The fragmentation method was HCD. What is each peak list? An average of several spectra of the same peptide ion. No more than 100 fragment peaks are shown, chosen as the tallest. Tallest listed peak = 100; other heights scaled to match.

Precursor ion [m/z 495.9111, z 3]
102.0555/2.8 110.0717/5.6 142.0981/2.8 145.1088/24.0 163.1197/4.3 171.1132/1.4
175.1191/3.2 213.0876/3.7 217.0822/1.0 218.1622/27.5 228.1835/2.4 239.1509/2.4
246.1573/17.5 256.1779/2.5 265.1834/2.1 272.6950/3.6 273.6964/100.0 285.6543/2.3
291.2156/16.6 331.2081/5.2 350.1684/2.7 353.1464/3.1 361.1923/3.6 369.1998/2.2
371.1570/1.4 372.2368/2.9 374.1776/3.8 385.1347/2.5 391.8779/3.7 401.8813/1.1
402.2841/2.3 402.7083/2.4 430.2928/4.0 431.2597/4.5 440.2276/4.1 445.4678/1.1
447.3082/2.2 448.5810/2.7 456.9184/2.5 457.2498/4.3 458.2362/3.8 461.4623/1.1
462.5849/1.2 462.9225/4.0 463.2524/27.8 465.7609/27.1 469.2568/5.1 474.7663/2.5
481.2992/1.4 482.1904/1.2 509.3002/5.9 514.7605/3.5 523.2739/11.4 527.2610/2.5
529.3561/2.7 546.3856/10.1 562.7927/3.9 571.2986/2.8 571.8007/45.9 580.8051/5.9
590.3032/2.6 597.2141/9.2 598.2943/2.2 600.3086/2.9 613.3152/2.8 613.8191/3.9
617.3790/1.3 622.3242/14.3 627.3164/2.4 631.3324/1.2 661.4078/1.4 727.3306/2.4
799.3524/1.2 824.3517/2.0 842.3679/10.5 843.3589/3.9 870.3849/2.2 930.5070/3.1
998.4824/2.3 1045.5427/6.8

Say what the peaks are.
291.2156 = y1 +K(itraq4), 447.3082 = y2 +R, 546.3856 = y3 +V, 273.6964 = y3 2+, 661.4078 = y4 +D, 331.2081 = y4 2+, 431.2597 = y6 2+ +AE, 514.7605 = y7 2+ +S(ph), 246.1573 = b1 +(itraq4)-T, 458.2362 = b3 +PD, 430.2928 = y2-NH3, 529.3561 = y3-NH3, 265.1834 = y3-NH3 2+, 930.5070 = y7-H3PO4, 465.7609 = y7-H3PO4 2+, 1045.5427 = y8-H3PO4, 523.2739 = y8-H3PO4 2+, 571.8007 = y9-H3PO4 2+, 440.2276 = b3-H2O, 527.2610 = b4-H3PO4, 598.2943 = b5-H3PO4, 727.3306 = b6-H3PO4, 842.3679 = b7-H3PO4, 218.1622 = a1, 463.2524 = precursor-H3PO4 3+, 213.0876 = int(PD), 228.1835 = int(VR-CO), 256.1779 = int(VR), 102.0555 = immonium E, 145.1088 = intact tag, 843.3589 = b7-H3PO4 isotope

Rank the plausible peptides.
(itraq4)-TPDS(ph)AEDVRK(itraq4), 99%

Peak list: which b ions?
b1 and b3.